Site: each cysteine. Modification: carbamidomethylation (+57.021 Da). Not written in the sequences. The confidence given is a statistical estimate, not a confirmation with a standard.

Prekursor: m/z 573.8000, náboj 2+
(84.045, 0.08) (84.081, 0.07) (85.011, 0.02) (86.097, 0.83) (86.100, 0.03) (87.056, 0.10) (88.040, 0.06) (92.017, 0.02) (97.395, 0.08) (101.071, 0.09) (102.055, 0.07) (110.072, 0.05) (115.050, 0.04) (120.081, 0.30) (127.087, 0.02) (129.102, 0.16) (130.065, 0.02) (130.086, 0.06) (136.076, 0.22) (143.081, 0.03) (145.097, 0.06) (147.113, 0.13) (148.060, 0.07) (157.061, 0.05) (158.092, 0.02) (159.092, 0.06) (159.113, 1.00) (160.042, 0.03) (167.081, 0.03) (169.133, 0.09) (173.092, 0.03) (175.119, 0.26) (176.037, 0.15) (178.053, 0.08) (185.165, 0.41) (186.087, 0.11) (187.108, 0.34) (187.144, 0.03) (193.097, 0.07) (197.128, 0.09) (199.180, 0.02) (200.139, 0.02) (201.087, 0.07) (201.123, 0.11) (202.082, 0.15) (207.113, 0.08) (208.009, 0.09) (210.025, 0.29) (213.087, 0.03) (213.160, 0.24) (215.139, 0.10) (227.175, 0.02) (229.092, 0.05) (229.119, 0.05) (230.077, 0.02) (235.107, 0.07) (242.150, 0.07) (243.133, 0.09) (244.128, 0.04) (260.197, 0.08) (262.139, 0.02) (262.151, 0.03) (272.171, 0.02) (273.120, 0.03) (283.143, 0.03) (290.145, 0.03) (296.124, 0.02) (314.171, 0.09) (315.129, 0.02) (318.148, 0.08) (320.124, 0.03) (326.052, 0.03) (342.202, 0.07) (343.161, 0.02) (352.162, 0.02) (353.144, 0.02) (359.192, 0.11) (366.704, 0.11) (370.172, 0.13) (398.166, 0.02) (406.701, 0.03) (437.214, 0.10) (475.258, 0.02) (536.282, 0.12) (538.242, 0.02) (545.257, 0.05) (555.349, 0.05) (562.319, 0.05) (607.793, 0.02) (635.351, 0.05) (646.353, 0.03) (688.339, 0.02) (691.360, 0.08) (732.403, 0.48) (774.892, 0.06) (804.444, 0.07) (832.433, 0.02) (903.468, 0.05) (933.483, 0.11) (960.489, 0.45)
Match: SVGGNPVVFDR (prob. 0.99)
PTMs: none; Formula: C50H79N15O16; Monoisotopic mass: 1145.5829 Da; Error: +2.2 ppm; Bond coverage: 8 of 10; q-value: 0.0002
Peak identities:
- imm N, 87.056
- imm D, 88.040
- imm F, 120.081
- y1-NH3, 158.092
- a2, 159.113
- y1, 175.119
- b2, 187.108
- internal GGN, 229.092
- b3, 244.128
- y2-NH3, 273.120
- b4-H2O, 283.143
- y2, 290.145
- y6++, 366.704
- b5-NH3, 398.166
- y3, 437.214
- y4, 536.282
- y5, 635.351
- y6, 732.403
- y8, 903.468
- y9, 960.489

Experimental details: The peptides result from digestion with trypsin. Measured on Q Exactive (HCD).